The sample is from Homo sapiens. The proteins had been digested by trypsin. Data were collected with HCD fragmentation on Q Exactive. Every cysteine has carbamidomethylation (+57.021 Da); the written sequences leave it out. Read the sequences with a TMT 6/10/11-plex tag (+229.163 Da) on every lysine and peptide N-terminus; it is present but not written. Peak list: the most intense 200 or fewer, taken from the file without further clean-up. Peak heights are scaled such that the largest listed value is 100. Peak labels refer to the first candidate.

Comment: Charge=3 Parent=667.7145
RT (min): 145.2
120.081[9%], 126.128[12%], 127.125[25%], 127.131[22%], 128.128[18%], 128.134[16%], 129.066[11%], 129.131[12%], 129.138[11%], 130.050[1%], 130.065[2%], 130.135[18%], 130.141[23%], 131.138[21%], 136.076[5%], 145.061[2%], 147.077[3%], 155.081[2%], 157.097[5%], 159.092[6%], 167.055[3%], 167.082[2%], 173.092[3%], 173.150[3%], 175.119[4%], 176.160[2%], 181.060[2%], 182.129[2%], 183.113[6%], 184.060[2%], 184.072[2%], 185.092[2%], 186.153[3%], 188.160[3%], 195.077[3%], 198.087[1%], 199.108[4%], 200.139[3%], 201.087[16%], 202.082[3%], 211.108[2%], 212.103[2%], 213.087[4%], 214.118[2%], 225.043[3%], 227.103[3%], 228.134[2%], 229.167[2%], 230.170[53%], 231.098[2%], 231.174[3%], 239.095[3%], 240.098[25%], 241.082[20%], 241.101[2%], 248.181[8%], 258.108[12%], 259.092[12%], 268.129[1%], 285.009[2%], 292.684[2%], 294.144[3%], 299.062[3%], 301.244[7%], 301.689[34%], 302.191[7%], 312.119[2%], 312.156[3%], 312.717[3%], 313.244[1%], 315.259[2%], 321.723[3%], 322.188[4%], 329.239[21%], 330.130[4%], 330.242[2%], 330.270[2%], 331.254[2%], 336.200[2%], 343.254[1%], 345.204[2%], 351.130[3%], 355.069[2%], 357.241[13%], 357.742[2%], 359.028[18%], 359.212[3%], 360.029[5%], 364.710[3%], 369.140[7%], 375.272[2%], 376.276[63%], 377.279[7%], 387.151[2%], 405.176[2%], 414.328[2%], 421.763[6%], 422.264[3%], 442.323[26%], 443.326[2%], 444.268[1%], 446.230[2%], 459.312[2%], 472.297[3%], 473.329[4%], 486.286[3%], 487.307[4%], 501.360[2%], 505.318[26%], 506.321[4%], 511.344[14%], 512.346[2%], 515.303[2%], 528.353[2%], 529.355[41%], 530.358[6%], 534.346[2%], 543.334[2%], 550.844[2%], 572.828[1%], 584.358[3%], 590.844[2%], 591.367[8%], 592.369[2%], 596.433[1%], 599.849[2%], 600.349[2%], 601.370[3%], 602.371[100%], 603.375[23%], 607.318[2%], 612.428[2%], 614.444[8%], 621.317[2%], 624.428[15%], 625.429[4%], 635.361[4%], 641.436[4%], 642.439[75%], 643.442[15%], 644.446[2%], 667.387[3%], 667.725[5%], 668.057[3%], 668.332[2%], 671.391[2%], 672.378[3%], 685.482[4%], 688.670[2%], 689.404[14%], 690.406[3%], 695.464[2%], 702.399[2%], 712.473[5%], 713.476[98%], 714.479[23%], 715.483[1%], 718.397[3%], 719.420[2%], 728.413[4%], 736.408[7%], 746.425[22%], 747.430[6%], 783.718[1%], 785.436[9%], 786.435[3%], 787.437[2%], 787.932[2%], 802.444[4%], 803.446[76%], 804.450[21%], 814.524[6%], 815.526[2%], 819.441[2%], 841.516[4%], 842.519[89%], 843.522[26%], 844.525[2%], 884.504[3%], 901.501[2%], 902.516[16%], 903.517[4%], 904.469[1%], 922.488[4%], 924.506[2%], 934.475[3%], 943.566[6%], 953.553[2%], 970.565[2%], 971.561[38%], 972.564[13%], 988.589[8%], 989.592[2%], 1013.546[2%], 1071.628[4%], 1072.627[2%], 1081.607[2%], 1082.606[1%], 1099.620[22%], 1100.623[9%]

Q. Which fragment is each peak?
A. y(1) +K = 376.28 | y(2) +E = 505.32 | y(3) +P = 602.37 | y(3)^2 = 301.69 | y(4) +S = 689.40 | y(4)^2 = 345.20 | y(5) +G = 746.43 | y(6) +G = 803.45 | y(7) +V = 902.52 | b(1) +V = 329.24 | b(2) +L = 442.32 | b(3) +S = 529.36 | b(4) +L = 642.44 | b(5) +A = 713.48 | b(6) +Q(deam) = 842.52 | b(7) +E = 971.56 | b(8) +Q = 1099.62 | y(2)-18 = 487.31 | y(3)-18 = 584.36 | y(3)-18^2 = 292.68 | y(4)-18 = 671.39 | y(4)-17 = 672.38 | y(4)-18^2 = 336.20 | y(5)-18 = 728.41 | y(5)-18^2 = 364.71 | y(6)-18 = 785.44 | y(7)-18 = 884.50 | y(8)-17 = 1013.55 | b(3)-18 = 511.34 | b(4)-18 = 624.43 | b(5)-18 = 695.46 | b(7)-18 = 953.55 | b(8)-18 = 1081.61 | a(1) = 301.24 | a(2) = 414.33 | a(3) = 501.36 | a(4) = 614.44 | a(5) = 685.48 | a(6) = 814.52 | a(7) = 943.57 | a(8) = 1071.63 | internal GS = 145.06 | internal VG = 157.10 | internal SP-18 = 167.08 | internal AQ(deam)-28 = 173.09 | internal GGS-18 = 184.07 | internal SP = 185.09 | internal PE-28 = 199.11 | internal QV-28 = 200.14 | internal AQ(deam) = 201.09 | internal GGS = 202.08 | internal VGG = 214.12 | internal PE = 227.10 | internal QV = 228.13 | internal Q(deam)E-28 = 231.10 | internal EQ-18 = 240.10 | internal Q(deam)E-18 = 241.08 | internal EQ = 258.11 | internal Q(deam)E = 259.09 | internal AQ(deam)E-18 = 312.12 | internal AQ(deam)E = 330.13 | internal Q(deam)EQ-18 = 369.14 | internal Q(deam)EQ = 387.15 | intact tag = 230.17 | reporter ion = 126.13 | reporter ion = 127.13 | reporter ion = 127.13 | reporter ion = 128.13 | reporter ion = 128.13 | reporter ion = 129.13 | reporter ion = 129.14 | reporter ion = 130.14 | reporter ion = 130.14 | reporter ion = 131.14 | intact tag iso1 = 231.17 | internal EQ-18 iso1 = 241.10 | y(3)^2 iso1 = 302.19 | b(1) iso1 = 330.24 | y(1) iso1 = 377.28 | b(2) iso1 = 443.33 | y(2) iso1 = 506.32 | b(3)-18 iso1 = 512.35 | b(3) iso1 = 530.36 | y(3) iso1 = 603.38 | b(4)-18 iso1 = 625.43 | b(4) iso1 = 643.44 | b(4) iso2 = 644.45 | y(4) iso1 = 690.41 | b(5) iso1 = 714.48 | b(5) iso2 = 715.48 | y(5) iso1 = 747.43 | y(6)-18 iso1 = 786.44 | y(6)-18 iso2 = 787.44 | y(6) iso1 = 804.45 | a(6) iso1 = 815.53 | b(6) iso1 = 843.52 | b(6) iso2 = 844.53 | y(7) iso1 = 903.52 | b(7) iso1 = 972.56 | a(8) iso1 = 1072.63 | b(8)-18 iso1 = 1082.61 | b(8) iso1 = 1100.62

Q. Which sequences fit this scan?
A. VLSLAQ(deam)EQVGGSPEK
Estimated confidence: 99%

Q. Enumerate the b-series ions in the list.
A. b1, b2, b3, b4, b5, b6, b7 and b8.